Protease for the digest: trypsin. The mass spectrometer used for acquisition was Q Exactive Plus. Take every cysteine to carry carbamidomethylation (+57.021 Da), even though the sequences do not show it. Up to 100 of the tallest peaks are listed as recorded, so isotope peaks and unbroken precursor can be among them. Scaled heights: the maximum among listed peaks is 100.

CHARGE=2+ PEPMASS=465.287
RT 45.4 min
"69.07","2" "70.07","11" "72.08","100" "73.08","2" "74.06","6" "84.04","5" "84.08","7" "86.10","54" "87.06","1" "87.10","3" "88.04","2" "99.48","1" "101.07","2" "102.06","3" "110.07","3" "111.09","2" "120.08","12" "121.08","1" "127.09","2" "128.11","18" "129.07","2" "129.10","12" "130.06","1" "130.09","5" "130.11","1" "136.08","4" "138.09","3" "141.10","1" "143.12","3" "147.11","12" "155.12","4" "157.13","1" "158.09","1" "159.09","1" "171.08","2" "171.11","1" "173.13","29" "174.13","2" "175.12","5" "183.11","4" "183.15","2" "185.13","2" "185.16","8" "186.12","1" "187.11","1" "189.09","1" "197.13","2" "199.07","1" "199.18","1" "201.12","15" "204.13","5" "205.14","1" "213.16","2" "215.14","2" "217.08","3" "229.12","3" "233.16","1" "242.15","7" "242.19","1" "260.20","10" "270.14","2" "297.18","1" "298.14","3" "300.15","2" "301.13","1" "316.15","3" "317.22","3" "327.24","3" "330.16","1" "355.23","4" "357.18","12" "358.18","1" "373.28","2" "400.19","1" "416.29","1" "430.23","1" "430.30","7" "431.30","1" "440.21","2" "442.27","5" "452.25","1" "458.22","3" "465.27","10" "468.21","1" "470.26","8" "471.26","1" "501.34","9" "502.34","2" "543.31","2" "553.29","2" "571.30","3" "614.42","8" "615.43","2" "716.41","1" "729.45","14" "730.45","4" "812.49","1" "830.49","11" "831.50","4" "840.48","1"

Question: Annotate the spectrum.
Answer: imm. V (72.08) | imm. V+i (73.08) | imm. T (74.06) | imm. K-NH3 (84.08) | imm. L/I (86.10) | imm. L/I+i (87.10) | imm. D (88.04) | int(AG-CO) (101.07) | int(AG) (129.07) | y1-H2O (129.10) | y1-NH3 (130.09) | y1-H2O+i (130.11) | int(GL-CO) (143.12) | y1 (147.11) | int(IA-CO) (157.13) | int(GL) (171.11) | a2 (173.13) | a2+i (174.13) | b2-H2O (183.11) | int(IA) (185.13) | int(TD-CO) (189.09) | int(TD-H2O) (199.07) | b2 (201.12) | int(TD) (217.08) | int(DI) (229.12) | int(IAG) (242.15) | y2-H2O (242.19) | y2 (260.20) | b3-H2O (298.14) | int(DIA) (300.15) | b3 (316.15) | int(TDI) (330.16) | int(IAGL) (355.23) | int(DIAG) (357.18) | int(DIAG)+i (358.18) | y3 (373.28) | y4 (430.30) | y4+i (431.30) | y5 (501.34) | y5+i (502.34) | y6 (614.42) | y6+i (615.43) | y7 (729.45) | y7+i (730.45) | y8-H2O (812.49) | y8 (830.49) | y8+i (831.50)

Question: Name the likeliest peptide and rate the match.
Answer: VTDIAGLIK
Confidence: very high

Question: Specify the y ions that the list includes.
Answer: y1, y2, y3, y4, y5, y6, y7 and y8.